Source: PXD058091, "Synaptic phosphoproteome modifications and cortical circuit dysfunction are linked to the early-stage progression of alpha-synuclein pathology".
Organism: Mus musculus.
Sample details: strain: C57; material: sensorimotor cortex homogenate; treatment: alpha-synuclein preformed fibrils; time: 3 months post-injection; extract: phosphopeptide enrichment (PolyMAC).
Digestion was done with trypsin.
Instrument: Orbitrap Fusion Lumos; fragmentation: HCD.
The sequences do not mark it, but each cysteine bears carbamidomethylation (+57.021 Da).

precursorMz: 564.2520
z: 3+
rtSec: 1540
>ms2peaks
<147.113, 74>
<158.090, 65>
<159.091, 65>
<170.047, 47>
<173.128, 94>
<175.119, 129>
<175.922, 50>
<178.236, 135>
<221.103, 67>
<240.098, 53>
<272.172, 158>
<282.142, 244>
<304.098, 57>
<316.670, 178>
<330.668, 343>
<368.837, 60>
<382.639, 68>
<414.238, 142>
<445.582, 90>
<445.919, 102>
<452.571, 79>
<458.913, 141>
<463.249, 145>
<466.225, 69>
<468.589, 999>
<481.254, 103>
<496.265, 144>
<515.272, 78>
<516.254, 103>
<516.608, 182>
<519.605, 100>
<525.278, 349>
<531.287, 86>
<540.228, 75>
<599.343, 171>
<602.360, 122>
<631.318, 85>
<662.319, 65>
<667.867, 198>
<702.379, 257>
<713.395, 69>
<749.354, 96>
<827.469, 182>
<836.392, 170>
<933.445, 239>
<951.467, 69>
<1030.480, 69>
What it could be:
1. HKMS(+79.97)PPPSSFNEPR (prob. 99%)
Share of listed intensity explained: 25% | Precursor neutral mass: 1689.734 Da | Residues whose order the peaks leave open: H1-P5, F10-E12
Labelled peaks: 158.09 is y1-NH3, 175.12 is y1, 272.17 is y2, 282.14 is b5-H3PO4^2+, 330.67 is b6-H3PO4^2+, 466.23 is b4-H3PO4, 662.32 is y5, 749.35 is y6, 836.39 is y7, 933.45 is y8, 1030.48 is y9